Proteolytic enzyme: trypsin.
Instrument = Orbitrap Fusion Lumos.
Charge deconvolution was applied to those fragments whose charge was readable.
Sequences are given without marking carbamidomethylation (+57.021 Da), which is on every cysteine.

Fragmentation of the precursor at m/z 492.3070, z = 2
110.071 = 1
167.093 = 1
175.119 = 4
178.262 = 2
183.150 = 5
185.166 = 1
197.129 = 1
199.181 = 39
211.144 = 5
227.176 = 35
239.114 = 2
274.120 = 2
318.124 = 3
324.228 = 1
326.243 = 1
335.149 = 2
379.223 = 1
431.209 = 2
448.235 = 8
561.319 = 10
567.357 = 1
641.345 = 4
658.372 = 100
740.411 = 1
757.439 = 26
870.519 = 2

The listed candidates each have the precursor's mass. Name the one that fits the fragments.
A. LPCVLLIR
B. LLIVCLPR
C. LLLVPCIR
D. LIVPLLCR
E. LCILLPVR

Best fit: D
Matched b and y ion counts: 3 for A, 5 for B, 6 for C, 10 for D and 3 for E.

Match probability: 0.99
Annotation: 175.119 = y(1)+; 183.150 = internal PL-CO; 197.129 = internal VP; 199.181 = a(2)+; 211.144 = internal PL; 227.176 = b(2)+; 274.120 = internal LC; 318.124 = y(2)-NH3+; 324.228 = internal PLL; 326.243 = b(3)+; 335.149 = y(2)+; 379.223 = y(6)++; 431.209 = y(3)-NH3+; 448.235 = y(3)+; 561.319 = y(4)+; 641.345 = y(5)-NH3+; 658.372 = y(5)+; 740.411 = y(6)-NH3+; 757.439 = y(6)+; 870.519 = y(7)+